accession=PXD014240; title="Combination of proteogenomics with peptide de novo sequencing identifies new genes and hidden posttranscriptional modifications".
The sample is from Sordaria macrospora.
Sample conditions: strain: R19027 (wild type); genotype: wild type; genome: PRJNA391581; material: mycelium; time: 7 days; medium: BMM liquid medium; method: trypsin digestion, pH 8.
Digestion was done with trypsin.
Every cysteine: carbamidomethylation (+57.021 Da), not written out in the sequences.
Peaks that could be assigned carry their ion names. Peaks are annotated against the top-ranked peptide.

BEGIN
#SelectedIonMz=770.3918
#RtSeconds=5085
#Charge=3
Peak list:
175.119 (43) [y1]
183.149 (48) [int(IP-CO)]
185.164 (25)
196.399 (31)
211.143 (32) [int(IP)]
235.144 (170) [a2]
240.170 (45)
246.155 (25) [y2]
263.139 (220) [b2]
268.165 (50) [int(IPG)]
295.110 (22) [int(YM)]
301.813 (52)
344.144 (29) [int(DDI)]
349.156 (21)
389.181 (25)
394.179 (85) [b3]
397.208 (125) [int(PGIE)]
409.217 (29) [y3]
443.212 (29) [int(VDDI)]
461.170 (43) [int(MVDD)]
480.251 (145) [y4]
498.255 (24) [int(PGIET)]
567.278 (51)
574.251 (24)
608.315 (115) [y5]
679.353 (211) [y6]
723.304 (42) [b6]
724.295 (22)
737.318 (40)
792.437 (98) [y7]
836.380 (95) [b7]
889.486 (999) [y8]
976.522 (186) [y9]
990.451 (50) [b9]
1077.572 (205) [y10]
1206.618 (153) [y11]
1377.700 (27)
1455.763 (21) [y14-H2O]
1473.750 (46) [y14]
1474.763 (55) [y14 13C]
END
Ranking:
* VYMVDDIPGIETSPLAQAYAR (confidence 0.99)
Modified residues: none; Theoretical neutral mass: 2308.1409 Da; Mass error: +5.5 ppm; Backbone bonds with an ion: 16 of 20; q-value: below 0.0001; From protein: MGS-like domain-containing protein (SMACR_05730, A0A8S8ZBR0); Order not shown by the fragments: V1-Y2, V4-D6, P8-G9